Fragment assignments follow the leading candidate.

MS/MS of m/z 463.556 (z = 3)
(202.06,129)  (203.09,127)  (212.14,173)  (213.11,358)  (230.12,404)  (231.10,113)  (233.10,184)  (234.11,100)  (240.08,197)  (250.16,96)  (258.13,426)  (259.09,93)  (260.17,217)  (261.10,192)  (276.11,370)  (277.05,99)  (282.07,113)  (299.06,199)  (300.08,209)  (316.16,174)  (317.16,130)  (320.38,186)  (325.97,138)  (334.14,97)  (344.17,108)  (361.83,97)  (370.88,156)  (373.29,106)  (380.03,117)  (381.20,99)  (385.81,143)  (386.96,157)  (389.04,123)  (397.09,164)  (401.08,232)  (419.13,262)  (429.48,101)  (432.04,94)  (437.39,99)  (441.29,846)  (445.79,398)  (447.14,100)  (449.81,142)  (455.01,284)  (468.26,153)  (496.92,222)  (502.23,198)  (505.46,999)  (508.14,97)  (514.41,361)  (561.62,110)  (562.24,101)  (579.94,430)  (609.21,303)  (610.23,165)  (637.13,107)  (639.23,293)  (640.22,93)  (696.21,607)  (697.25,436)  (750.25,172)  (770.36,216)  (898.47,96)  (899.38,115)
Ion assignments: 260.17 is y2 +IK, 373.29 is y3 +I, 502.23 is y4 +E, 639.23 is y5 +H, 320.38 is y5^2+, 770.36 is y6 +M, 385.81 is y6^2+, 898.47 is y7 +Q, 449.81 is y7^2+, 514.41 is y8^2+ +E, 579.94 is y9^2+ +M, 750.25 is b6, 213.11 is b2-18, 334.14 is a3, 640.22 is y5 M+1
Top hit: ETMEQMHEIIK (confidence 99%)
Modified residues: none; Chemical formula: C58H97N15O20S2; Matched intensity: 23%; Bonds covered: 8 of 10; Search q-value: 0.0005; Precursor neutral mass: 1387.646 Da

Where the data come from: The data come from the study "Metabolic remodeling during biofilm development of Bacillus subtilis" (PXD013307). Sample organism: Bacillus subtilis subsp. subtilis NCIB 3610 = ATCC 6051 = DSM 10. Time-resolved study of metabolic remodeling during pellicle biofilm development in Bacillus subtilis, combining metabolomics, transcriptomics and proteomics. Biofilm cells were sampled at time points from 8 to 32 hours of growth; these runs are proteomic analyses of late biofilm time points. Peptides were generated by digestion with trypsin. Fragmentation was done with HCD. Fragment tolerance: 0.5 m/z.